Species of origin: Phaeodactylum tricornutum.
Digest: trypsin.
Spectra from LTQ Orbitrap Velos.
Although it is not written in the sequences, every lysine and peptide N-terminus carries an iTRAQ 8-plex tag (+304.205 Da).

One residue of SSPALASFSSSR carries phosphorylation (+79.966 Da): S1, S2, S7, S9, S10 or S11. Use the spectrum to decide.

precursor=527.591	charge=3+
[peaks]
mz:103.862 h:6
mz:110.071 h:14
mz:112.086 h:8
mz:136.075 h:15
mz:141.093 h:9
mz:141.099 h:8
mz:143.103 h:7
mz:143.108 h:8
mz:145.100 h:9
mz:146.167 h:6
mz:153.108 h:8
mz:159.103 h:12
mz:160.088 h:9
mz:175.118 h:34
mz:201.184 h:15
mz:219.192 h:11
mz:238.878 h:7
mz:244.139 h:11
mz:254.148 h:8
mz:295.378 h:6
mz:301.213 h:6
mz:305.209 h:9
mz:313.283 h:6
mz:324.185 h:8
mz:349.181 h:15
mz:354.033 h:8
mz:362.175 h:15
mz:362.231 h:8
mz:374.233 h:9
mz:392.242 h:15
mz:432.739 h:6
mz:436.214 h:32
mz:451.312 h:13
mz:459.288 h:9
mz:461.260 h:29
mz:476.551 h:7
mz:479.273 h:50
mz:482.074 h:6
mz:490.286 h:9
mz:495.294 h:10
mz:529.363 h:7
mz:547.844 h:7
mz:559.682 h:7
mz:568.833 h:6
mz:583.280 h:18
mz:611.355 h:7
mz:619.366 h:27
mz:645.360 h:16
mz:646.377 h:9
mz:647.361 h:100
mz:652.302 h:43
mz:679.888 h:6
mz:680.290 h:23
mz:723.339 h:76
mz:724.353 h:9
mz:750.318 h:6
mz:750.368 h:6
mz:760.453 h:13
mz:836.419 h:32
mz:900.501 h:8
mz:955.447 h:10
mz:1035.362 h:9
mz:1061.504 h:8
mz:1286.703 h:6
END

The fragment evidence, y4 at 436.214 and y5 at 583.280, agrees with S7 but not with S9. A modification at S7 accounts for y3 at 349.181, y4 at 436.214 and y5 at 583.280, whereas one at S10 does not. Ion evidence (y3 at 349.181, y4 at 436.214 and y5 at 583.280) fits S7, not S11. Localized to S7: SSPALAS[+79.9663]FSSSR.

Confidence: 99%
Explained peaks: imm. R-NH3 = 112.086, y1 = 175.118, y2-H2O = 244.139, whole tag = 305.209, y3 = 349.181, y7-H3PO4++ = 362.175, b1 = 392.242, y4 = 436.214, b2-H2O = 461.260, b2 = 479.273, y5 = 583.280, a4 = 619.366, b4 = 647.361, y6-H3PO4 = 652.302, y7-H3PO4 = 723.339, b5 = 760.453, y8-H3PO4 = 836.419, b7-H3PO4 = 900.501